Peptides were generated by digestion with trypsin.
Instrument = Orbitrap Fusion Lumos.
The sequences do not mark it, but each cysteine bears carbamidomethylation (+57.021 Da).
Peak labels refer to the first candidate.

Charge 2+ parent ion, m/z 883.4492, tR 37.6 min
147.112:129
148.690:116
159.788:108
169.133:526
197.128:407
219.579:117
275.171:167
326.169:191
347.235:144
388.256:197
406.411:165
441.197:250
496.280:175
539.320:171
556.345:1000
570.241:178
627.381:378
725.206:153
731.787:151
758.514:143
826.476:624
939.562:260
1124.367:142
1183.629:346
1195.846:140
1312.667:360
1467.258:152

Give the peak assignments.
| m/z | ion |
|---|---|
| 147.11 | y1 |
| 275.17 | y2 |
| 388.26 | y3 |
| 556.35 | y5 |
| 627.38 | y6 |
| 826.48 | y8 |
| 939.56 | y9 |
| 1183.63 | y11 |
| 1312.67 | y12 |
| 539.32 | y5-NH3 |
| 169.13 | int PV-CO |
| 197.13 | int PV |
| 326.17 | int EPV |
| 441.20 | int PVED |
| 570.24 | int PVEDE |

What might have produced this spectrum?
AGEPVEDELAQAPALQK (confidence 99%)

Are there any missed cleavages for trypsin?
The peptide contains none.

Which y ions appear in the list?
y1, y2, y3, y5, y6, y8, y9, y11 and y12.

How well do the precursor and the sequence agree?
By calculation the m/z is 883.4520, which means an error of -3.1 ppm.

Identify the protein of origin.
cytochrome-c oxidase (Fjoh_2537, A5FGW0), residues 460 to 476.